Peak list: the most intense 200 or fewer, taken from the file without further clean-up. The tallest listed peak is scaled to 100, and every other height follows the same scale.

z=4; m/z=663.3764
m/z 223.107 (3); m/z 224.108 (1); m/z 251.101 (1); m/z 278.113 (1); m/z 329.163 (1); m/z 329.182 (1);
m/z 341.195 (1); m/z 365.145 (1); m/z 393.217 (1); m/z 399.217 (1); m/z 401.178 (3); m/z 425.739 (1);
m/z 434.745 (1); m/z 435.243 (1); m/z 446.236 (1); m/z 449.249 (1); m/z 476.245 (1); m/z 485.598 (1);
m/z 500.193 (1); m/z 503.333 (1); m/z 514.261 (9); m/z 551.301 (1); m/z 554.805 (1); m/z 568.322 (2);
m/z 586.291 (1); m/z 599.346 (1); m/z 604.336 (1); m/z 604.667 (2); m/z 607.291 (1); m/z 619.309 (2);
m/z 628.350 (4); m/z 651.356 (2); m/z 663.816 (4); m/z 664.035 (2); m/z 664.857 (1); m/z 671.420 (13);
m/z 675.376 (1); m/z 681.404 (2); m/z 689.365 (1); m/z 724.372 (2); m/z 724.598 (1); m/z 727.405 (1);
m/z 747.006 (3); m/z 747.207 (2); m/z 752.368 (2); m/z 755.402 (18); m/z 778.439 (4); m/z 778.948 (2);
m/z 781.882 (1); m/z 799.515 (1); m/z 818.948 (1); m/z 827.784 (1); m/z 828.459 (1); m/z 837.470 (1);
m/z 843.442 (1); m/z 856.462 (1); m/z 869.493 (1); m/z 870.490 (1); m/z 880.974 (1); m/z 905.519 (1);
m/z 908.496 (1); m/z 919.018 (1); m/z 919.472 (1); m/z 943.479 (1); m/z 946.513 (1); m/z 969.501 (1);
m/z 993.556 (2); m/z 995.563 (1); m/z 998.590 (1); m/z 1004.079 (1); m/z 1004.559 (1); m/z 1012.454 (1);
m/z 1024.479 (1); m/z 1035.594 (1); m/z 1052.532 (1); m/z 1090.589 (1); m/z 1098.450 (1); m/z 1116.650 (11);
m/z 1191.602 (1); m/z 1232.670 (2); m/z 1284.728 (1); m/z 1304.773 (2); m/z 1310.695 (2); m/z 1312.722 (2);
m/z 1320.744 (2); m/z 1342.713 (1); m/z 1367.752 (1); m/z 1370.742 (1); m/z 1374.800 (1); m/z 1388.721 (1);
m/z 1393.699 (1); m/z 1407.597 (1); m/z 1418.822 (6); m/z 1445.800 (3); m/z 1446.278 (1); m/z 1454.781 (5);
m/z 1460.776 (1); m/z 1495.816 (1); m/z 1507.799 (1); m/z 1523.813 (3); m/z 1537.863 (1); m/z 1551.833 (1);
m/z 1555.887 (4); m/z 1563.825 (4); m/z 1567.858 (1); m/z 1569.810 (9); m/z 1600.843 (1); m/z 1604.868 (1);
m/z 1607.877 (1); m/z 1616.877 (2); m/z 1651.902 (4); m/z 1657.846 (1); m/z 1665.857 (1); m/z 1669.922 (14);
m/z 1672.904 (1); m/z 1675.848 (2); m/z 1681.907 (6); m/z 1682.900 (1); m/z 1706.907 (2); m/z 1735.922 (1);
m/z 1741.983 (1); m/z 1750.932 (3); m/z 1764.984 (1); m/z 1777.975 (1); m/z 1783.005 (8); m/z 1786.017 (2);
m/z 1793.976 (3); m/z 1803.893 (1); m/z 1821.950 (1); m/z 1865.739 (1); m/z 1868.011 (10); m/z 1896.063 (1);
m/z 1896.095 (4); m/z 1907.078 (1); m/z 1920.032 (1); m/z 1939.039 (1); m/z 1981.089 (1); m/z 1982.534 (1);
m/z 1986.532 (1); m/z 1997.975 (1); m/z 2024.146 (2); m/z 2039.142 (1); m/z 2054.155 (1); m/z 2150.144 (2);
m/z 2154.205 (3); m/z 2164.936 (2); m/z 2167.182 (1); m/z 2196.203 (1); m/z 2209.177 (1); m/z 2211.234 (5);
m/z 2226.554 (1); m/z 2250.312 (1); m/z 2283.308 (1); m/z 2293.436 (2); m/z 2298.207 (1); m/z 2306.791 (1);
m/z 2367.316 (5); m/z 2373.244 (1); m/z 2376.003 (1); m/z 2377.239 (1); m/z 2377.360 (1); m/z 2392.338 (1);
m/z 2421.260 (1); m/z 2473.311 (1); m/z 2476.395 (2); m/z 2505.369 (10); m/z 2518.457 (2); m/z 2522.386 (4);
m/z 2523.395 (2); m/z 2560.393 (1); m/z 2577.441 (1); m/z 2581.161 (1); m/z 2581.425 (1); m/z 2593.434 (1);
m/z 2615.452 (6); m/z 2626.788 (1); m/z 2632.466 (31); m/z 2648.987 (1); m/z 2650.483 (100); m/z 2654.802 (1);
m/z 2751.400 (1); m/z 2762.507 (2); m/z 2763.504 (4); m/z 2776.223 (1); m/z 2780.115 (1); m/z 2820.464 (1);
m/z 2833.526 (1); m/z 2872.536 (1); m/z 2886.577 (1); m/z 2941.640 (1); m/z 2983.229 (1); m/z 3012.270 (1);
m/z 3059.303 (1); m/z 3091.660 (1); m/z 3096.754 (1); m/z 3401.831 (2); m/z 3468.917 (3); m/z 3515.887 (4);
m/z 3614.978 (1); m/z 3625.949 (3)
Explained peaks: 341.20 -> y3 | 568.32 -> y6 | 681.40 -> y7 | 1035.59 -> y11 | 1304.77 -> y13 | 1418.82 -> y14 | 1555.89 -> y15 | 778.44 -> y15 2+ | 1669.92 -> y16 | 1783.01 -> y17 | 1896.10 -> y18 | 2024.15 -> y19 | 2250.31 -> y21 | 401.18 -> b3 | 514.26 -> b4 | 755.40 -> b6 | 434.75 -> b7 2+ | 1232.67 -> b10 | 628.35 -> b16 3+ | 2154.21 -> b19 | 2211.23 -> b20 | 2367.32 -> b22 | 551.30 -> y6-NH3 | 1537.86 -> y15-H2O | 1651.90 -> y16-H2O | 1764.98 -> y17-H2O | 1004.08 -> y19-NH3 2+ | 1116.65 -> y21-H2O 2+ | 2476.40 -> y23-H2O | 425.74 -> b7-H2O 2+ | 727.41 -> a6 | 2650.48 -> precursor | 329.18 -> int SLAG | 778.95 -> y15 2+ isotope
Possible peptides:
1. REDLIQIINHNLRPGLSLAGVGHK: secure
Molecular formula: C116H196N38O33; Calculated mass: 2649.4827 Da; Explained intensity: 43%; Bond coverage: 17 of 23; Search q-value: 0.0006; Stretches of unproven order: R1-D3, L12-R13, P14-L16, H23-K24

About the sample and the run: The biological material was derived from Mus musculus. Sample conditions: treatment: proximity-dependent biotinylation of Lima1 interactors; extract: anti-biotin antibody enrichment of biotinylated peptides. The protease here was trypsin. Acquired on timsTOF Pro. Fragment peaks have been charge-reduced to 1+ wherever their charge could be determined.